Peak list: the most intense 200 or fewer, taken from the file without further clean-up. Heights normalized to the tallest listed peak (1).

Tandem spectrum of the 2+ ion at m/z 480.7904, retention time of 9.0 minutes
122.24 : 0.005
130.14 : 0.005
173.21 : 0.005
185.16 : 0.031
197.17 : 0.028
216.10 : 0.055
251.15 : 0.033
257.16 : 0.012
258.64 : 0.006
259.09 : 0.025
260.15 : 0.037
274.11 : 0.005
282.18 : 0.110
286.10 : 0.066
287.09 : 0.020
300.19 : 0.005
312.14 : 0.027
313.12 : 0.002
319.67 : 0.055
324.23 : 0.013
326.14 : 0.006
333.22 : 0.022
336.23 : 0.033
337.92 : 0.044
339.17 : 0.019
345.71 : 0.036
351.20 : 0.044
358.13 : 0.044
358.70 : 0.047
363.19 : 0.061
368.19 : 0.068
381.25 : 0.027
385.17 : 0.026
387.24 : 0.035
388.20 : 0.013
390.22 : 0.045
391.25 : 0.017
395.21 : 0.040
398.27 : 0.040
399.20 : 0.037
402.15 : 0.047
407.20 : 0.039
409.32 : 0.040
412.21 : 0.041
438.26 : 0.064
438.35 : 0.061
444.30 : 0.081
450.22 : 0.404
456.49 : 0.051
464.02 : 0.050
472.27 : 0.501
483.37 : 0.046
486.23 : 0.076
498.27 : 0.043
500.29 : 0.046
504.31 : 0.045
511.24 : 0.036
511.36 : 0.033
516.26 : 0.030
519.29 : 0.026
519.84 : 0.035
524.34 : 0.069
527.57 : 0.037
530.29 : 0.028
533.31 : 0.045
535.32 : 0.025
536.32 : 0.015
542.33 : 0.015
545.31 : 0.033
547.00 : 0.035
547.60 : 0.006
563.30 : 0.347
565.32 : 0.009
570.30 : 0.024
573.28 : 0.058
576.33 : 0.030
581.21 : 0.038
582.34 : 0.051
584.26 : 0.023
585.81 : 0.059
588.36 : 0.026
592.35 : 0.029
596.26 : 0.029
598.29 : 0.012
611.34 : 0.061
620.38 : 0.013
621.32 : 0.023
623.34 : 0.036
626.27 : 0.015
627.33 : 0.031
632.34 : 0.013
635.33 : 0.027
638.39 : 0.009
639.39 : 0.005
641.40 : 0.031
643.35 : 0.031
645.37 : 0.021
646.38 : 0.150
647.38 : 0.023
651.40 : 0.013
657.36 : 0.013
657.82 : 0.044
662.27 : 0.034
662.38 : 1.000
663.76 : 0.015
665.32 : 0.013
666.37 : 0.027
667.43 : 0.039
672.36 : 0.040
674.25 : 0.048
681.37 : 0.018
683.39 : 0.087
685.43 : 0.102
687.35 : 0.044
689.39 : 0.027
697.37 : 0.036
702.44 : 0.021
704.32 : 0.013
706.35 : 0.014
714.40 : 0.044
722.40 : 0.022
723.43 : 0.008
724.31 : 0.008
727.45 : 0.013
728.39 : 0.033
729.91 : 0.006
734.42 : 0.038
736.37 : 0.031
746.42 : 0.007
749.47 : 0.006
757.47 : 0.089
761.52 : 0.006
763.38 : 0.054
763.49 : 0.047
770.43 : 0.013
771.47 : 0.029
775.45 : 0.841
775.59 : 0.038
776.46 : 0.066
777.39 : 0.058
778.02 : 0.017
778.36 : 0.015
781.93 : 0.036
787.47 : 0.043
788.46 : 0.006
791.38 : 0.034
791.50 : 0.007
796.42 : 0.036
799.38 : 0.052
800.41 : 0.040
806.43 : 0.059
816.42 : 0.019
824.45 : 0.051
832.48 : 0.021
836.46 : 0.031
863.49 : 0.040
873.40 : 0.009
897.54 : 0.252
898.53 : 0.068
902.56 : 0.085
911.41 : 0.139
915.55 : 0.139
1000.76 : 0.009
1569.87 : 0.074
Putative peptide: [+57.0215]-KLVLSSEK - 55%; K[+57.0215]LVLSSEK - 35%
Same sequence; the site is what is uncertain.
Annotated peaks (top candidate): 662.38 = y6; 775.45 = y7; 472.27 = parent-NH3++; 450.22 = y4; 563.30 = y5; 282.18 = b2-NH3; 685.43 = b6; 776.46 = y7 13C; 363.19 = y3; 398.27 = b3; 511.36 = b4; 381.25 = b3-NH3; 300.19 = internal-VLS

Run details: The sample is from Homo sapiens. The protein sample was treated with trypsin for digestion. Instrument for these spectra: maXis.